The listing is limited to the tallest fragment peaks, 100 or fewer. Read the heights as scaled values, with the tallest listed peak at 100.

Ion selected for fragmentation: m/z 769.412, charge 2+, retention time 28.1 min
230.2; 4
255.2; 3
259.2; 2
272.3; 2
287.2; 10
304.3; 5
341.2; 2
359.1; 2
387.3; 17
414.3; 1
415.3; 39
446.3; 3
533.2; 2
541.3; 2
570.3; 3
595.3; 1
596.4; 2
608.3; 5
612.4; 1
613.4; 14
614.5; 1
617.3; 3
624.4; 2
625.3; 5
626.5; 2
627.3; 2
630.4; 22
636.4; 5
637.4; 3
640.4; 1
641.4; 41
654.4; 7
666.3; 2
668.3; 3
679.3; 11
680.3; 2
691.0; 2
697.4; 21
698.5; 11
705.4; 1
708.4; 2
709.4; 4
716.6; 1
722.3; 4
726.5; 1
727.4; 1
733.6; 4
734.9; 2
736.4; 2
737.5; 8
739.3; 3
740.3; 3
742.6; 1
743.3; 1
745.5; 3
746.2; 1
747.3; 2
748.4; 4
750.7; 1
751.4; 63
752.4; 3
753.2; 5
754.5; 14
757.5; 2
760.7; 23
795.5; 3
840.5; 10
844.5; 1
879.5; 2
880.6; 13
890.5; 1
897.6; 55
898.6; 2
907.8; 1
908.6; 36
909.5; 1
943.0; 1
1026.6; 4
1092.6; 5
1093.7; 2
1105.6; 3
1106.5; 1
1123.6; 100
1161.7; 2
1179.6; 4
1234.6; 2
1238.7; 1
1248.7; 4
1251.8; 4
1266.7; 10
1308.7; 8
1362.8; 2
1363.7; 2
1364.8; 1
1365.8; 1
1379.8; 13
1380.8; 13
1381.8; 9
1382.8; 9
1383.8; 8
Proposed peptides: {"[+229.1629]-GQPEGPLPSSSPR": 0.99}
PTMs: a TMT 6/10/11-plex tag on the N-terminus | Bonds covered: 12 of 12 | Neutral mass: 1536.809 Da | Residues whose order the peaks leave open: none
Peaks accounted for:
y2-NH3	255.2
b1	287.2
y3	359.1
a2	387.3
b2	415.3
y4	446.3
y5	533.2
a4 or y6-NH3	613.4
b4-NH3	624.4
y6	630.4
b4	641.4
precursor-H2O 2+	760.7
b6	795.5
y8	840.5
a7 or y9-NH3	880.6
y9	897.6
y9 isotope	898.6
b7	908.6
b7 isotope	909.5
y10	1026.6
b9	1092.6
b9 isotope	1093.7
y11-H2O	1105.6
y11-H2O isotope	1106.5
y11	1123.6
b10	1179.6
b11-H2O	1248.7
y12	1251.8
b11	1266.7
b12	1363.7
b12 isotope	1364.8

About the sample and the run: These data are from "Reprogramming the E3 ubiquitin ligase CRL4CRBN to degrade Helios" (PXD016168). Material from Homo sapiens was analysed. Experimental condition: run type: fraction series; strain: Jurkat; material: cells; health: T-cell acute lymphoblastic leukemia cell line; time: 4 hours; tmt channels: vehicle (DMSO) x3, ALV1 1 µM, ALV2 1 µM; fraction: 15. Digestion: trypsin. Mass spectrometer: Orbitrap Fusion Lumos. Fragmentation method: CID. MS2 resolution: low (0.5 m/z tolerance).